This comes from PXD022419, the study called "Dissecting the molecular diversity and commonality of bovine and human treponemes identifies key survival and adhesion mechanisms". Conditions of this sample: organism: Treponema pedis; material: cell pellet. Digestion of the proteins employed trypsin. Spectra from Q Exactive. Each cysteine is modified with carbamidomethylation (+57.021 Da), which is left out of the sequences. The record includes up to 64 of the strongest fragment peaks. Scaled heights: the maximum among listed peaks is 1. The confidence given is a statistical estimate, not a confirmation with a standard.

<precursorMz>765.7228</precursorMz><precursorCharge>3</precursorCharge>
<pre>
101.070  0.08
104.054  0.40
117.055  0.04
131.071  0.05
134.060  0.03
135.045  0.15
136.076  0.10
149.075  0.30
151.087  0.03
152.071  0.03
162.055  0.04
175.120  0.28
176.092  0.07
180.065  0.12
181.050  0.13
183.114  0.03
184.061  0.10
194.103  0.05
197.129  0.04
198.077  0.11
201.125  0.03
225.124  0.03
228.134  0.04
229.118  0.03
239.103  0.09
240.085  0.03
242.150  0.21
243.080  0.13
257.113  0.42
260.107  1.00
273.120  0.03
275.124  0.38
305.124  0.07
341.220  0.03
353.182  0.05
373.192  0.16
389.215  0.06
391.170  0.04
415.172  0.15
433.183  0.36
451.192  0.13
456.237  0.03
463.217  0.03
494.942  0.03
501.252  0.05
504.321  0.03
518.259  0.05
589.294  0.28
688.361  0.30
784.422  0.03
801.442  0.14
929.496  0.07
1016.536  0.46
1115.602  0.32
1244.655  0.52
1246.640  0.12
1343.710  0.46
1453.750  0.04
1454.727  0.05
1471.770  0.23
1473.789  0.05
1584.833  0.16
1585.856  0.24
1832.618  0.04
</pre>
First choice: EDRM(+15.99)YIQVEVSQLVAEVDR
Confidence: probable, 90%
Formula: C97H159N27O35S
Error: +11.0 ppm
Explained intensity: 47%
Cleavages seen: 13 of 18
From protein: Flagellin (flaB, A0A0B7GSK7)
Residues: 105-123
Peaks accounted for:
101.070: immonium Q
104.054: immonium M
136.076: immonium Y
175.120: y1
201.125: internal VE-CO
228.134: internal QV
229.118: internal VE
242.150: internal IQ
273.120: y2-NH3
341.220: internal IQV
389.215: y3
518.259: y4
589.294: y5
688.361: y6
784.422: y7-NH3
801.442: y7
929.496: y8
1016.536: y9
1115.602: y10
1244.655: y11
1343.710: y12
1453.750: y13-H2O
1454.727: y13-NH3
1471.770: y13
1584.833: y14